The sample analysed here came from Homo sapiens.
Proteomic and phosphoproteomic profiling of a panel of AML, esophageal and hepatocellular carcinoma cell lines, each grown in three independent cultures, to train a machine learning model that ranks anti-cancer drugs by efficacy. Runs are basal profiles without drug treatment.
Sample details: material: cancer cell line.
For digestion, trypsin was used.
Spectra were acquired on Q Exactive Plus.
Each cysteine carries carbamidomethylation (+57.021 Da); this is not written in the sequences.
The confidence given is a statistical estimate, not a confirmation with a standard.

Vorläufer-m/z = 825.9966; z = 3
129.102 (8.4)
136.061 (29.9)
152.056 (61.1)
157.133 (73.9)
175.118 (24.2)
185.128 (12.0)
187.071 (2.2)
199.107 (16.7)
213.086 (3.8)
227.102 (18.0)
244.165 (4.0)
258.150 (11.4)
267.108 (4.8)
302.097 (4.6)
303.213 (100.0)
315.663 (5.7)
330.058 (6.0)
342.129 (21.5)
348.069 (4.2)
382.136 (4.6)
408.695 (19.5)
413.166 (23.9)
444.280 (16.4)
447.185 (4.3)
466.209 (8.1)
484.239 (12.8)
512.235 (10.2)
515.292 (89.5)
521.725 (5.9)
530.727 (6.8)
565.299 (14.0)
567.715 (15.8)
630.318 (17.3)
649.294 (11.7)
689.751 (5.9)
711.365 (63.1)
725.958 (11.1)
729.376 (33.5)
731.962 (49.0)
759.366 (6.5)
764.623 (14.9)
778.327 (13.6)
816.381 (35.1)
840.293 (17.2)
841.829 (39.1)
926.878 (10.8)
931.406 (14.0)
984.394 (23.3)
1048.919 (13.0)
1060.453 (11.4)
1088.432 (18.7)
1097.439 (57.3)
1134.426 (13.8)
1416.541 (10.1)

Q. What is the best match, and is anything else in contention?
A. AIPEDAVHEDS[+79.9663]GDEDGEDPDKR, confident, 99%

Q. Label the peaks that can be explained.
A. 175.118: y1, 303.213: y2, 515.292: y4, 258.150: y4^2+, 630.318: y5, 315.663: y5^2+, 759.366: y6, 816.381: y7, 408.695: y7^2+, 931.406: y8, 466.209: y8^2+, 1060.453: y9, 530.727: y9^2+, 764.623: y20^3+, 185.128: b2, 521.725: y9-H2O^2+, 841.829: y15-H3PO4^2+, 926.878: y17-H3PO4^2+, 984.394: y18-H3PO4^2+, 1048.919: y19-H3PO4^2+, 1097.439: y20-H3PO4^2+, 157.133: a2, 187.071: int DA, 199.107: int PE-CO, 213.086: int DP, 227.102: int PE, 267.108: int HE, 302.097: int GDE, 342.129: int PED, 382.136: int HED, 413.166: int PEDA, 512.235: int PEDAV, 649.294: int PEDAVH